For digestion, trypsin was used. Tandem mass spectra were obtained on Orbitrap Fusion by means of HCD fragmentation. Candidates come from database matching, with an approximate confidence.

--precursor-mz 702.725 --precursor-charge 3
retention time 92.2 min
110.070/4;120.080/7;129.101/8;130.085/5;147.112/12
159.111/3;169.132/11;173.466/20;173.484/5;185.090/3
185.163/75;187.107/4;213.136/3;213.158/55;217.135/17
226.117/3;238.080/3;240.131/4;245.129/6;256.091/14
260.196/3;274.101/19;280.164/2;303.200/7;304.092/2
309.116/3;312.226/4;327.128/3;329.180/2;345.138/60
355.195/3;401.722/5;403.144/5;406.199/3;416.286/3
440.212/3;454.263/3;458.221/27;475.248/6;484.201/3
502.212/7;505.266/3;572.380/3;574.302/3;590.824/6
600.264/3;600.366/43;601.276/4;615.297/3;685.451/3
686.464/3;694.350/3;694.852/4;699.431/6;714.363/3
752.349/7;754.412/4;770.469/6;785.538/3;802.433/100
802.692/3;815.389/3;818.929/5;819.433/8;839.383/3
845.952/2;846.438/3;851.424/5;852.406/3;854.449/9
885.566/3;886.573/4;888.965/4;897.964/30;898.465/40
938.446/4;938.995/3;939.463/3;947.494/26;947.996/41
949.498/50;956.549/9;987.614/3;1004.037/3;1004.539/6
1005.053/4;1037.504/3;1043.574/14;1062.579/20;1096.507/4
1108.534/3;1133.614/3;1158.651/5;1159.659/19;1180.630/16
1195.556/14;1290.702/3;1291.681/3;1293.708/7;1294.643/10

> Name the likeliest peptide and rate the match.
1) VLVSAEDVLHSWAVPSLGVK	high, 99%

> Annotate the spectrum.
147.112 y1, 303.200 y3, 416.286 y4, 600.366 y6, 699.431 y7, 770.469 y8, 956.549 y9, 1043.574 y10, 1180.630 y11, 590.824 y11 2+, 1293.708 y12, 754.412 y14 2+, 818.929 y15 2+, 854.449 y16 2+, 897.964 y17 2+, 947.494 y18 2+, 1004.037 y19 2+, 213.158 b2, 312.226 b3, 714.363 b7, 802.433 b15 2+, 129.101 y1-H2O, 130.085 y1-NH3, 888.965 y17-H2O 2+, 938.995 y18-NH3 2+, 185.163 a2, 159.111 int. VS-CO, 185.090 int. PS, 187.107 int. VS, 355.195 int. AVPS, 403.144 int. SAED, 454.263 int. PSLGV, 110.070 Imm-H, 819.433 y15 2+ iso1, 898.465 y17 2+ iso1, 947.996 y18 2+ iso1, 1004.539 y19 2+ iso1

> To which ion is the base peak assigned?
The ion observed at m/z 802.433 is b15 2+. It represents the first 15 residues (VLVSAEDVLHSWAVP), charge 2+.